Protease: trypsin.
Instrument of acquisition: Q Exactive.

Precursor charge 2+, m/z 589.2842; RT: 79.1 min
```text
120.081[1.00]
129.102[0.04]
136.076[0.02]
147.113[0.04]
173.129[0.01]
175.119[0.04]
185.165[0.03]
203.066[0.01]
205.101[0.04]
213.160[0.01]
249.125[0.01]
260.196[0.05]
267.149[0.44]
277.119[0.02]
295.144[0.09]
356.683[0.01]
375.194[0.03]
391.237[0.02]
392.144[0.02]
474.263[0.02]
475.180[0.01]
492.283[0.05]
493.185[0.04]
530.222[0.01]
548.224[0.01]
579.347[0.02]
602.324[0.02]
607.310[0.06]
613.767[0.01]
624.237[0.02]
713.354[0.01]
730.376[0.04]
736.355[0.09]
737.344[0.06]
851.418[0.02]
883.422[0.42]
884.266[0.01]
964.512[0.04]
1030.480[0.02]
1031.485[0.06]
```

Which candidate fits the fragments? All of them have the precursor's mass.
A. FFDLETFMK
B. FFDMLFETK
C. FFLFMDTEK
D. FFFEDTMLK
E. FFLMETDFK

The answer is D.

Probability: 99%
Fragment annotation: y1 +K = 147.113, y2 +L = 260.196, y3 +M = 391.237, y4 +T = 492.283, y5 +D = 607.310, y6 +E = 736.355, y7 +F = 883.422, y8 +F = 1030.480, b2 +FF = 295.144, y1-H2O = 129.102, a2 = 267.149, internal FE-CO = 249.125, internal FE = 277.119, internal FED = 392.144, F immonium = 120.081